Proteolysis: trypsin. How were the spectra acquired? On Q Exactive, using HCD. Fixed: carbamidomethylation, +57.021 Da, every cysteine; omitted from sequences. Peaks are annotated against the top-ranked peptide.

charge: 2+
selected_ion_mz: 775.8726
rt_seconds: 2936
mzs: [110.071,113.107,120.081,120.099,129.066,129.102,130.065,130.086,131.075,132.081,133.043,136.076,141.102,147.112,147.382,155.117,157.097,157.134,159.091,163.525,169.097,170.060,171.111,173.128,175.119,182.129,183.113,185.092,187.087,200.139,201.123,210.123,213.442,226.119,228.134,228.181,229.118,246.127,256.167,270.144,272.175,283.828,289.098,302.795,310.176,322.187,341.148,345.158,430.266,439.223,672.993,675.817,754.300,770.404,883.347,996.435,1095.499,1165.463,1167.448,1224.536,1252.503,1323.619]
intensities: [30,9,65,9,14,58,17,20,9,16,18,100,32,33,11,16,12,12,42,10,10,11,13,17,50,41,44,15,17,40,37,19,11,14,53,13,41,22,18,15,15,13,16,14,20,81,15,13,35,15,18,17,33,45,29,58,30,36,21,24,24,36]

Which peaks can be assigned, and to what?
y_1 175.12, y_2 322.19, y_6 754.30, y_7 883.35, y_8 996.44, y_9 1095.50, y_10 1224.54, y_11 1323.62, b_2 228.13, b_2-H2O 210.12, b_3-NH3 310.18, b_4-NH3 439.22, a_2 200.14, Imm-F 120.08

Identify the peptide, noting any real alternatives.
QVVEVLESDDDFR - near certain